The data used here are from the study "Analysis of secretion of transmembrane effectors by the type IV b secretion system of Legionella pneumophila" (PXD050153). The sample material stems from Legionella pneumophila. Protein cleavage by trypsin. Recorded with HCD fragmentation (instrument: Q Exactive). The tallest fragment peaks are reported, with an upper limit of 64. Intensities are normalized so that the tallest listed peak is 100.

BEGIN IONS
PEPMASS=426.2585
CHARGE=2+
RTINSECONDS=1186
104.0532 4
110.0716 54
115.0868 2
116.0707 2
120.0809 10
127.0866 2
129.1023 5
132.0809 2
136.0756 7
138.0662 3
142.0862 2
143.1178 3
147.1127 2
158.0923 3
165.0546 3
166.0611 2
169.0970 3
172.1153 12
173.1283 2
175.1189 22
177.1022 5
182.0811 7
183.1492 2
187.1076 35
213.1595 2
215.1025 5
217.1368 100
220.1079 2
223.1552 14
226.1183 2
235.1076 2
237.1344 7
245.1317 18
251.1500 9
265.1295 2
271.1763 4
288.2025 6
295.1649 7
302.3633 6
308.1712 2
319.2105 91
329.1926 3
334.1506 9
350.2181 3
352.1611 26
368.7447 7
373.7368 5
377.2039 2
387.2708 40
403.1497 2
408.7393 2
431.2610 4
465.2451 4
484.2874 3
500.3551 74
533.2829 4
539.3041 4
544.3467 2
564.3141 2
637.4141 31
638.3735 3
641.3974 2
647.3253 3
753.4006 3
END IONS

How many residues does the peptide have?
7 amino acid residues.

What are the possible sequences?
DVHIVLR
ID confidence: confident, 99%

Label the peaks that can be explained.
110.0716 → imm. H
158.0923 → y(1)-17
175.1189 → y(1)
187.1076 → a(2)
213.1595 → internal IV
215.1025 → b(2)
223.1552 → internal HI-28
237.1344 → internal VH
251.1500 → internal HI
271.1763 → y(2)-17
288.2025 → y(2)
319.2105 → y(5)^2
334.1506 → b(3)-18
350.2181 → internal VHI
352.1611 → b(3)
368.7447 → y(6)^2
387.2708 → y(3)
465.2451 → b(4)
500.3551 → y(4)
564.3141 → b(5)
637.4141 → y(5)

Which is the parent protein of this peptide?
Peptidase (JBJ86_05660, A0AAN5T088), residues 180 to 186.